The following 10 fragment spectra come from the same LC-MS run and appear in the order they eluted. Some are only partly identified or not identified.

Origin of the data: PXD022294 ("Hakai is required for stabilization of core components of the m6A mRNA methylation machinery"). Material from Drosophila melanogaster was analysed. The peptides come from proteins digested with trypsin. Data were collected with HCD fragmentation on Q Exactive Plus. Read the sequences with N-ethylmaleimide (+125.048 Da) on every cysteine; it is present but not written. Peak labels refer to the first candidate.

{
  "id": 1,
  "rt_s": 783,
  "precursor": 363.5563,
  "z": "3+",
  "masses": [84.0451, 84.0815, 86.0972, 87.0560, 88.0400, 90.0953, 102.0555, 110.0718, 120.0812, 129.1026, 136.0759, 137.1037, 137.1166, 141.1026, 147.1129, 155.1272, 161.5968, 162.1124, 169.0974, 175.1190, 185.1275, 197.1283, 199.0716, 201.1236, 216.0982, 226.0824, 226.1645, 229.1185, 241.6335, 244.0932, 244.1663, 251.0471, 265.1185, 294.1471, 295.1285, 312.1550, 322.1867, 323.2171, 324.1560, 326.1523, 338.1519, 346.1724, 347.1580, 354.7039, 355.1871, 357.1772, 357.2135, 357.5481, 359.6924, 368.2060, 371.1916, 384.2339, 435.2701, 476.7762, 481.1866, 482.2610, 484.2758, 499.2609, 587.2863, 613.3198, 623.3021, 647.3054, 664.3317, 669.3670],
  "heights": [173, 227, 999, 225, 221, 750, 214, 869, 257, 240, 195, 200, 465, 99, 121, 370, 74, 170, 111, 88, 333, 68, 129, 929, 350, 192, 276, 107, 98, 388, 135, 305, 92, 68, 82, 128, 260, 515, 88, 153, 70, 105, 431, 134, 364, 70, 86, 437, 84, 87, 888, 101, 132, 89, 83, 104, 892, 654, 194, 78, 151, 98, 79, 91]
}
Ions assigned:
155.1272 y1 +K[Label:13C(6)15N(2)]
226.1645 y2 +A
669.3670 y6
476.7762 y8^2+ +FK[Label:13C(6)15N(2)]
137.1166 y1-18
357.5481 precursor-18^3+
84.0451 imm E-18
87.0560 imm N
102.0555 imm E
120.0812 imm F
ID: K[Label:13C(6)15N(2)]FK[Label:13C(6)15N(2)]VETNAK[Label:13C(6)15N(2)]
How sure: 0.35
Precursor neutral mass: 1087.647 Da

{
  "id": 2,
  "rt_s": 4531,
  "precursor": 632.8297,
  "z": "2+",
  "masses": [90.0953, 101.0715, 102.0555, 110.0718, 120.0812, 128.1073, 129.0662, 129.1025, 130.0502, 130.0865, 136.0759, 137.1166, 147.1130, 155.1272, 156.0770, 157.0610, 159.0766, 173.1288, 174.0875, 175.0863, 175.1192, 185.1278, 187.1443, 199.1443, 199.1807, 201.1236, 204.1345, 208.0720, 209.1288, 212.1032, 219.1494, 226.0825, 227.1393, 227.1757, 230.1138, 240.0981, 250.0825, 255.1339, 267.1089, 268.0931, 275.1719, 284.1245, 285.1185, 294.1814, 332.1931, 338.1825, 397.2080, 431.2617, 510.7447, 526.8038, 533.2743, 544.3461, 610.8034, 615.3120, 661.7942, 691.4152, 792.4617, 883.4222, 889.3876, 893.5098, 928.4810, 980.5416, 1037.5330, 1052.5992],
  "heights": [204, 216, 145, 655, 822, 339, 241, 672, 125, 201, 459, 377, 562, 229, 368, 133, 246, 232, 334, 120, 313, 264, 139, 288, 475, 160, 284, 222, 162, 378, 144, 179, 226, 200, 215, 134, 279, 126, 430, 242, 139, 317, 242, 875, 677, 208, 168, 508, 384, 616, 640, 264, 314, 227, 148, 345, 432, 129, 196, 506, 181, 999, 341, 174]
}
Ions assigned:
147.1130 y1 +K
204.1345 y2 +G
275.1719 y3 +A
332.1931 y4 +G
431.2617 y5 +V
544.3461 y6 +I
691.4152 y7 +F
792.4617 y8 +T
893.5098 y9 +T
980.5416 y10 +S
157.0610 b1 +[Acetyl]-N
285.1185 b2 +Q
129.1025 y1-18
130.0865 y1-17
267.1089 b2-18
268.0931 b2-17
129.0662 a1
101.0715 imm Q
120.0812 imm F
ID: [Acetyl]-NQSTTFIVGAGK
How sure: 0.85
Intensity explained: 38%
Cleavages seen: 11 of 11
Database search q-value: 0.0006
From protein: Peroxisomal multifunctional enzyme type 2 (Mfe2, Q9VXJ0)
Location: 442-453
Precursor neutral mass: 1263.645 Da
Residues the ladder does not order: none

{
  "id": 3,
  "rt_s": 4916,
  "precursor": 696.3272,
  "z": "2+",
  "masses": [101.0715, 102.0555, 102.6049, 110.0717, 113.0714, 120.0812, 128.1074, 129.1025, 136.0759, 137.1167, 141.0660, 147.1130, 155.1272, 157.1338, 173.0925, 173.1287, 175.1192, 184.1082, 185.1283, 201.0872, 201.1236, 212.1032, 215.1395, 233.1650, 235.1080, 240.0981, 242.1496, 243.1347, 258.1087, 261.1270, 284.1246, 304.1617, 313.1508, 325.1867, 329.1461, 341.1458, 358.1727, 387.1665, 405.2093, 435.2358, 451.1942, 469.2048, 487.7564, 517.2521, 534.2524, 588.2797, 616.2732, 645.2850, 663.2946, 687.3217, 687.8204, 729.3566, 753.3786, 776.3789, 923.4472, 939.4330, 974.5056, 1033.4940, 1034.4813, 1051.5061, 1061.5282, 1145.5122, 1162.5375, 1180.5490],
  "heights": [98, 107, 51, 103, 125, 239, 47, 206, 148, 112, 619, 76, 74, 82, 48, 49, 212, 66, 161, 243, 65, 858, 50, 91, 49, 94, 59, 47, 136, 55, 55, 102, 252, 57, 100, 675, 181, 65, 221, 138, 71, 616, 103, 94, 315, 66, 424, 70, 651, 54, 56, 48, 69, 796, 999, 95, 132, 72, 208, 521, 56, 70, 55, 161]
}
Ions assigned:
175.1192 y1 +R
304.1617 y2 +E
405.2093 y3 +T
534.2524 y4 +E
663.2946 y5 +E
776.3789 y6 +L
923.4472 y7 +F
1051.5061 y8 +Q
1180.5490 y9 +E
141.0660 b2 +[Delta:H(2)C(2)]-GG
212.1032 b3 +A
341.1458 b4 +E
469.2048 b5 +Q
616.2732 b6 +F
729.3566 b7 +L
645.2850 y5-18
1033.4940 y8-18
1034.4813 y8-17
517.2521 y8-18^2+
1162.5375 y9-18
451.1942 b5-18
113.0714 a2
184.1082 a3
313.1508 a4
588.2797 a6
687.3217 precursor-18^2+
173.0925 int AE-28
201.0872 int AE
215.1395 int LE-28
240.0981 int EQ-18
243.1347 int LE
258.1087 int EQ
329.1461 int AEQ
101.0715 imm Q
102.0555 imm E
120.0812 imm F
687.8204 precursor-18^2+ M+1
ID: [Delta:H(2)C(2)]-GGAEQFLEETER
How sure: 0.90
Intensity explained: 80%
Cleavages seen: 10 of 11
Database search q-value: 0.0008
From protein: T-complex protein 1 subunit eta (CCT7, Q9VHL2)
Location: 375-386
Precursor neutral mass: 1390.640 Da
Residues the ladder does not order: G1-G2

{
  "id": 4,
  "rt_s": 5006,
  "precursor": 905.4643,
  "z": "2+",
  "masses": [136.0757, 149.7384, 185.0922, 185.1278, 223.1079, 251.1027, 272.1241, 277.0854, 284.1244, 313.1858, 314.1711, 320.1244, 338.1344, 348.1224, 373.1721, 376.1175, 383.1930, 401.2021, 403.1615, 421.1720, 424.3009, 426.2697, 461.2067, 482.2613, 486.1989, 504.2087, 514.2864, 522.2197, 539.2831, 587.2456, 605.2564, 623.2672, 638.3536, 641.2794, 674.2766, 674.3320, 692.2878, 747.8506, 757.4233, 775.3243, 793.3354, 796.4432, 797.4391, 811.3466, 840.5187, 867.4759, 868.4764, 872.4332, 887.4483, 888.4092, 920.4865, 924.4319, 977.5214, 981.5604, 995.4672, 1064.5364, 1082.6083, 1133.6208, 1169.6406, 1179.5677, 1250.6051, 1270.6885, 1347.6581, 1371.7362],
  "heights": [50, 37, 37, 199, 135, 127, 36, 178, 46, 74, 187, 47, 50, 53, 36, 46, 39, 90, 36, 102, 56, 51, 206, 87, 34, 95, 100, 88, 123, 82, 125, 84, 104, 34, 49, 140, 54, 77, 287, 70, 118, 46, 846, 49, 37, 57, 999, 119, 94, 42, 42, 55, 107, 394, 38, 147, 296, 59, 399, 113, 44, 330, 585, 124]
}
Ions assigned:
185.1278 y1 +R[Label:13C(6)15N(4)]
401.2021 y3 +TD
514.2864 y4 +I
797.4391 y7 +PSV
868.4764 y8 +A
981.5604 y9 +I
1082.6083 y10 +T
1169.6406 y11 +S
1270.6885 y12 +T
1371.7362 y13 +T
251.1027 b2 +SY
338.1344 b3 +S
641.2794 b6 +TTT
383.1930 y3-18
320.1244 b3-18
421.1720 b4-18
522.2197 b5-18
623.2672 b6-18
811.3466 b8-18
924.4319 b9-18
995.4672 b10-18
223.1079 a2
185.0922 int PS
136.0757 imm Y
ID: SYSTTTSTIAPSVITDR[Label:13C(6)15N(4)]
How sure: 0.99
Intensity explained: 54%
Cleavages seen: 12 of 16
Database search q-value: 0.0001
Precursor neutral mass: 1808.914 Da
Residues the ladder does not order: S1-Y2, P11-V13, T15-D16

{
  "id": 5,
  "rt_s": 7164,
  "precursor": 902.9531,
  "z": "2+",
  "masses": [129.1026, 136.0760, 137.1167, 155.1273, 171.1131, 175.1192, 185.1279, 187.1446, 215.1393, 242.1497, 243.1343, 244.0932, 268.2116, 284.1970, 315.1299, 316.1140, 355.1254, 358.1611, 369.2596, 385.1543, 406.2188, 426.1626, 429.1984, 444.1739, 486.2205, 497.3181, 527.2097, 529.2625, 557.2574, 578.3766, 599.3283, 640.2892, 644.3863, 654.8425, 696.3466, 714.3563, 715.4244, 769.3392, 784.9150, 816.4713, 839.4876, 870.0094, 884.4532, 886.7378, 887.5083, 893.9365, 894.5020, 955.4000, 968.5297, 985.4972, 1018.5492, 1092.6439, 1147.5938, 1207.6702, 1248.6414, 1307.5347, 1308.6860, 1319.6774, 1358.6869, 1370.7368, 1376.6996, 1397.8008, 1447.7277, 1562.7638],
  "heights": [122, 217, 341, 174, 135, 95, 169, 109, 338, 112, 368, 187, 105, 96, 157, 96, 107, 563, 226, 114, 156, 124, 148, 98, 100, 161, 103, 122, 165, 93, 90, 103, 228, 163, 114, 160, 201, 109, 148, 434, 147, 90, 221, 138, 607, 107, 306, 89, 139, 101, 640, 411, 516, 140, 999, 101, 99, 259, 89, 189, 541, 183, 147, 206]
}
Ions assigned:
155.1273 y1 +K[Label:13C(6)15N(2)]
268.2116 y2 +L
369.2596 y3 +T
497.3181 y4 +Q
644.3863 y5 +F
715.4244 y6 +A
816.4713 y7 +T
887.5083 y8 +A
1018.5492 y9 +M
1147.5938 y10 +E
1248.6414 y11 +T
1319.6774 y12 +A
1376.6996 y13 +G
1447.7277 y14 +A
1562.7638 y15 +D
243.1343 b2 +LE
358.1611 b3 +D
429.1984 b4 +A
486.2205 b5 +G
557.2574 b6 +A
137.1167 y1-18
1358.6869 y13-18
640.2892 b7-18
769.3392 b8-18
215.1393 a2
529.2625 a6
893.9365 precursor-18^2+
244.0932 int DAG
315.1299 int DAGA
316.1140 int EDA
ID: LEDAGATEMATAFQTLK[Label:13C(6)15N(2)]
How sure: 0.99
Intensity explained: 63%
Cleavages seen: 15 of 16
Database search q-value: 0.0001
Precursor neutral mass: 1803.892 Da
Residues the ladder does not order: L1-E2

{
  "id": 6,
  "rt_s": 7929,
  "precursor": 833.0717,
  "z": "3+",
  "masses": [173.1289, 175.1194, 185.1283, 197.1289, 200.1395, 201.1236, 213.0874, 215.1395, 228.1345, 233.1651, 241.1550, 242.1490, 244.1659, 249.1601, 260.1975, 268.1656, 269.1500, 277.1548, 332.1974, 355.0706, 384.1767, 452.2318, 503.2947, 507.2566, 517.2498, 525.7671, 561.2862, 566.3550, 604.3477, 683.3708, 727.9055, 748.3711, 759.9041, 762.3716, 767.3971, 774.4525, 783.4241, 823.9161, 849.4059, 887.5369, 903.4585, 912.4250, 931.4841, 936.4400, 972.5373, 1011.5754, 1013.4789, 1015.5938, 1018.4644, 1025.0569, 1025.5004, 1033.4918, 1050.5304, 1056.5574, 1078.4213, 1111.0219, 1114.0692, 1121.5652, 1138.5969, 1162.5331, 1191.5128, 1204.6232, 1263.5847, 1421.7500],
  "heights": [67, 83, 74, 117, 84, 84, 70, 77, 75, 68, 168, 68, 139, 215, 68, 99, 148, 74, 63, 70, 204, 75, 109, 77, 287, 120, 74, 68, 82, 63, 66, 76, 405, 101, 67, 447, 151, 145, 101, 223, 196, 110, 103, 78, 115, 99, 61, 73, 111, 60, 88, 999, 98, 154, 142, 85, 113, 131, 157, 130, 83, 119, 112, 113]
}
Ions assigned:
260.1975 y2 +LK
604.3477 y5 +WSA
774.4525 y7 +GL
887.5369 y8 +I
1015.5938 y10 +GA
277.1548 b2 +YI
1018.4644 b8
201.1236 y4-17^2+
249.1601 a2
ID: YINDEHFVSGGM[Oxidation]DGAIGLWSALK selected as M+1
How sure: 0.90
Intensity explained: 16%
Cleavages seen: 7 of 22
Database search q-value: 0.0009
From protein: LD17611p (U3-55K, Q8MSW9)
Location: 347-369
Precursor neutral mass: 2496.193 Da (M+1 peak)
Residues the ladder does not order: Y1-I2, N3-V8, S9-D13, G14-A15, G17-L18, W19-A21, L22-K23

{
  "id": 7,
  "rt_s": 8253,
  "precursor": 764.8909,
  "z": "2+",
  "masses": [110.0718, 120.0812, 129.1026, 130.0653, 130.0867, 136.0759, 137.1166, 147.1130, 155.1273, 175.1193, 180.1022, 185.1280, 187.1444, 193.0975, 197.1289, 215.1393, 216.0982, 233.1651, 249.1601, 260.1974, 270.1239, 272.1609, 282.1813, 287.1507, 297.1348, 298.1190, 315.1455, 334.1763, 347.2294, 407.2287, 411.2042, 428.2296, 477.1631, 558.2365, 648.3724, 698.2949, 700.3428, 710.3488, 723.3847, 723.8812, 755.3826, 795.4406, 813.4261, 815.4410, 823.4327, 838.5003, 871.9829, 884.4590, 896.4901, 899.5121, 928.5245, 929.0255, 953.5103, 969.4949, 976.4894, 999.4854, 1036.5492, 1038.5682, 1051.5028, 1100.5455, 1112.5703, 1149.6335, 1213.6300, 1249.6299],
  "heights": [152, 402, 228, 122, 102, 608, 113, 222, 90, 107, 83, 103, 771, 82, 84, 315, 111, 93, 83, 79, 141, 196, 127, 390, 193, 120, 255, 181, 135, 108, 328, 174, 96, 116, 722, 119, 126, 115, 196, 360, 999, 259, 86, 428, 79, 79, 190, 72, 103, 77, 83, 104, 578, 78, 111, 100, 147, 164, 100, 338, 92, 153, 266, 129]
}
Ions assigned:
147.1130 y1 +K
260.1974 y2 +I
347.2294 y3 +S
648.3724 y6 +PGF
795.4406 y7 +F
896.4901 y8 +T
953.5103 y9 +G
1100.5455 y10 +M[Oxidation]
1213.6300 y11 +L
315.1455 b2 +QW
428.2296 b3 +L
129.1026 y1-18
130.0867 y1-17
1036.5492 y10-64
1149.6335 y11-64
297.1348 b2-18
298.1190 b2-17
411.2042 b3-17
558.2365 b4-17
287.1507 a2
755.3826 precursor-18^2+
120.0812 imm F
ID: QWLM[Oxidation]GTFPGFSIK selected as M+1
How sure: 0.99
Intensity explained: 49%
Cleavages seen: 9 of 12
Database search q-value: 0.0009
From protein: Splicing factor 3A subunit 3 (noi, O46106)
Location: 219-231
Precursor neutral mass: 1527.767 Da (M+1 peak)
Residues the ladder does not order: Q1-W2, P8-F10

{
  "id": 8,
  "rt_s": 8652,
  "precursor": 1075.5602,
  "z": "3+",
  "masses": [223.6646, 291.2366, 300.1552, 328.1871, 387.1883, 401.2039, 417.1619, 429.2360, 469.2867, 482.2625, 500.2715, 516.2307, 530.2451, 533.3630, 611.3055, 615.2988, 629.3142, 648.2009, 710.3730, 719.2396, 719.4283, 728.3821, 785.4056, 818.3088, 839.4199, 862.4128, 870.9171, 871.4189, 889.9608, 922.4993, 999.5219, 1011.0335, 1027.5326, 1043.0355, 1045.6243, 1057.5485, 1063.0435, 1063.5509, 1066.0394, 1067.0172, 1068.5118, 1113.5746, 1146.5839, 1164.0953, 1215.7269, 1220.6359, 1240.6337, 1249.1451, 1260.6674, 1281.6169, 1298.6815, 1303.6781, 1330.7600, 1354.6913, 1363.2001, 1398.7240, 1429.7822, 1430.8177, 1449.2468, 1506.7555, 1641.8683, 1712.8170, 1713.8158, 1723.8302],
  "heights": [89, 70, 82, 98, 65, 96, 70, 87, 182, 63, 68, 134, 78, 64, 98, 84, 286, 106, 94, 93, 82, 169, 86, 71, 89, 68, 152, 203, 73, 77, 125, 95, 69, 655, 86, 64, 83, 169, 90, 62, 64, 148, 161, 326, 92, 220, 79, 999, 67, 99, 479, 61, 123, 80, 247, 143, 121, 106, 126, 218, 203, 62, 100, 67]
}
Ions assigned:
469.2867 y4
1146.5839 y11
1429.7822 y14 +GLI
1641.8683 y16 +PD
889.9608 y17^2+ +H
1027.5326 y19^2+ +QF
1063.0435 y20^2+ +A
1164.0953 y22^2+ +TT
1220.6359 y23^2+ +L
1249.1451 y24^2+ +G
1298.6815 y25^2+ +V
1363.2001 y26^2+ +E
1398.7240 y27^2+ +A
1449.2468 y28^2+ +T
1506.7555 y29^2+ +D
328.1871 b3 +VID
429.2360 b4 +T
500.2715 b5 +A
629.3142 b6 +E
728.3821 b7 +V
785.4056 b8 +G
1113.5746 b21^2+
1240.6337 y24-17^2+
1354.6913 y26-17^2+
482.2625 b5-18
611.3055 b6-18
710.3730 b7-18
300.1552 int AEV
401.2039 int IDTA
417.1619 int DTAE
1063.5509 y20^2+ M+1
ID: VIDTAEVGLTTAQFHPDGLIFGTGTVDSQVK[Label:13C(6)15N(2)]
How sure: 0.99
Intensity explained: 60%
Cleavages seen: 16 of 30
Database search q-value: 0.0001
From protein: Pre-mRNA-processing factor 19 (Prp19, Q7KLW9)
Location: 345-375
Precursor neutral mass: 3223.659 Da
Residues the ladder does not order: V1-I2, Q13-F14, P16-D17, G18-I20, G22-D27, S28-K31

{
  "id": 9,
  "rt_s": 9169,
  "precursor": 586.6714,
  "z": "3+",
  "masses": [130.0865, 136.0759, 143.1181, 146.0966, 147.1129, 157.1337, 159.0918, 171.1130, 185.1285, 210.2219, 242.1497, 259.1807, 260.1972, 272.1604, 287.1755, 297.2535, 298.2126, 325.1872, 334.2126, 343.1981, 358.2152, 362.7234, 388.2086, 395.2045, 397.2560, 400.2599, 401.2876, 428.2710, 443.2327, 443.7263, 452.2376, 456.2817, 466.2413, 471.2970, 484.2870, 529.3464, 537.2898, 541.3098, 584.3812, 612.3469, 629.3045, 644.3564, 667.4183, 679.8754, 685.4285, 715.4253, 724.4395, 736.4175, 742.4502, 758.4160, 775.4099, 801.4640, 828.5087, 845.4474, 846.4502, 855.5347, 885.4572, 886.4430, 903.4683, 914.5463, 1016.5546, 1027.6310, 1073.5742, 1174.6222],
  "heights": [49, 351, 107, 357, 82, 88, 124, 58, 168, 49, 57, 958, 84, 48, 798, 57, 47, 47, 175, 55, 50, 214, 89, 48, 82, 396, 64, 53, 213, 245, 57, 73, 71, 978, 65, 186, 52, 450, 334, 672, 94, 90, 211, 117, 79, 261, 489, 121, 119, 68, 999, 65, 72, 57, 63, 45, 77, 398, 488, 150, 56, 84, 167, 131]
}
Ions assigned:
147.1129 y1 +K
260.1972 y2 +L
397.2560 y3 +H
484.2870 y4 +S
541.3098 y5 +G
612.3469 y6 +A
775.4099 y7 +Y
388.2086 y7^2+
903.4683 y8 +Q
452.2376 y8^2+
1016.5546 y9 +I
1073.5742 y10 +G
537.2898 y10^2+
1174.6222 y11 +T
644.3564 y12^2+ +L
679.8754 y13^2+ +A
736.4175 y14^2+ +I
287.1755 b2 +[Delta:H(2)C(2)]-LF
400.2599 b3 +I
471.2970 b4 +A
584.3812 b5 +L
685.4285 b6 +T
742.4502 b7 +G
855.5347 b8 +I
130.0865 y1-17
885.4572 y8-18
886.4430 y8-17
443.2327 y8-18^2+
443.7263 y8-17^2+
667.4183 b6-18
724.4395 b7-18
259.1807 a2
143.1181 int GI-28
157.1337 int IA-28
171.1130 int GI
185.1285 int IA
242.1497 int IQ
272.1604 int LTG
298.2126 int IAL
343.1981 int ALTG
395.2045 int GSHL
136.0759 imm Y
ID: [Delta:H(2)C(2)]-LFIALTGIQYAGSHLK
How sure: 0.90
Intensity explained: 81%
Cleavages seen: 14 of 15
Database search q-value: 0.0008
Precursor neutral mass: 1756.992 Da
Residues the ladder does not order: L1-F2

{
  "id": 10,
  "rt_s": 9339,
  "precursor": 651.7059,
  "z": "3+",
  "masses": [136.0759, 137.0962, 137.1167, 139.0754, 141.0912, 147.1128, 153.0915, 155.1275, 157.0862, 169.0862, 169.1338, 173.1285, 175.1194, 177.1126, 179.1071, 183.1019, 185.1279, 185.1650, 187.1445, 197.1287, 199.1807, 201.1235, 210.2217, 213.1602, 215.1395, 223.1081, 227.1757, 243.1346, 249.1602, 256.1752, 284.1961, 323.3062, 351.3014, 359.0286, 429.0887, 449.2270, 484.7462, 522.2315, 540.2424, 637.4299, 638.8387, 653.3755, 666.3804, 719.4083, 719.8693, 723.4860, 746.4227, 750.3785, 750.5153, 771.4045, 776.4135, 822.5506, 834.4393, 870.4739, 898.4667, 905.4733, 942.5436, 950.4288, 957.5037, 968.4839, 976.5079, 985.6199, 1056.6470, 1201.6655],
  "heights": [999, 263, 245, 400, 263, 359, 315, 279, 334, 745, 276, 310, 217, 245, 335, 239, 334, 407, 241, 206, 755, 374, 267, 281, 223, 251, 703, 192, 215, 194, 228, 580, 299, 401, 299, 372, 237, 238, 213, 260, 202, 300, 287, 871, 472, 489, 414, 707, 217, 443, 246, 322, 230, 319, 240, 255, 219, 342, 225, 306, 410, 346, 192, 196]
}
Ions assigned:
155.1275 y1 +K[Label:13C(6)15N(2)]
256.1752 y2 +T
723.4860 y6
822.5506 y7 +V
985.6199 y8 +Y
1056.6470 y9 +A
540.2424 b5
750.3785 b7 +PI
449.2270 b8^2+ +F
968.4839 b9 +A
484.7462 b9^2+
137.1167 y1-18
522.2315 b5-18
136.0759 imm Y
ID: HSEVSPIFAYVIQLLTK[Label:13C(6)15N(2)]
How sure: 0.99
Intensity explained: 24%
Cleavages seen: 8 of 16
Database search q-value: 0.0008
Precursor neutral mass: 1952.096 Da
Residues the ladder does not order: H1-S5, P6-I7, I12-L15